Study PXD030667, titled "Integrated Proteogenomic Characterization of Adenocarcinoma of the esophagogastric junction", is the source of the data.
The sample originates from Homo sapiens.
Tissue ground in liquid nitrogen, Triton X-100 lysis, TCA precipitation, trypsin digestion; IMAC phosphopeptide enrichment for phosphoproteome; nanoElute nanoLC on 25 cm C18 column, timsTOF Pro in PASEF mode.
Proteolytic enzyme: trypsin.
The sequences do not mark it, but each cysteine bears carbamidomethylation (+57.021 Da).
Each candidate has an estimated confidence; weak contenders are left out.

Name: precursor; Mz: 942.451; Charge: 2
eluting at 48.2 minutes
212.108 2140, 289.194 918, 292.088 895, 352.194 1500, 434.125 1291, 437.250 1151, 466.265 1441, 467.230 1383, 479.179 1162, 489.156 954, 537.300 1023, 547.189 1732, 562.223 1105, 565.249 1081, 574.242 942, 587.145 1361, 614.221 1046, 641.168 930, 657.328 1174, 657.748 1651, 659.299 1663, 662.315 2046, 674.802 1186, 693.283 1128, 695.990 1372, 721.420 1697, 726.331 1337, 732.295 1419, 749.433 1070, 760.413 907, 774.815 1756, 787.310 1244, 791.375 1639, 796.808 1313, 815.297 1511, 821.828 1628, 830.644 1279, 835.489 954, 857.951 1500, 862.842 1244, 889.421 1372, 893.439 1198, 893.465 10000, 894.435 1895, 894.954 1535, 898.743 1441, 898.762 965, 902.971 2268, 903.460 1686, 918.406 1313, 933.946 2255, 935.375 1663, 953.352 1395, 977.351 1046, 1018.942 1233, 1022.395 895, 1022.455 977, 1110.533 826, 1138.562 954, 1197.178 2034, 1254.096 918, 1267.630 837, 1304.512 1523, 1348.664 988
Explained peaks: 537.30 y5+ | 721.42 y7+ | 893.47 precursor-H3PO4++ | 933.95 precursor-NH3++
Ranked matches:
1) RS(+79.97)PGGGSEANGLALVSGFK (0.40)
2) RSPGGGS(+79.97)EANGLALVSGFK (0.20)
Measured neutral mass: 1882.887 Da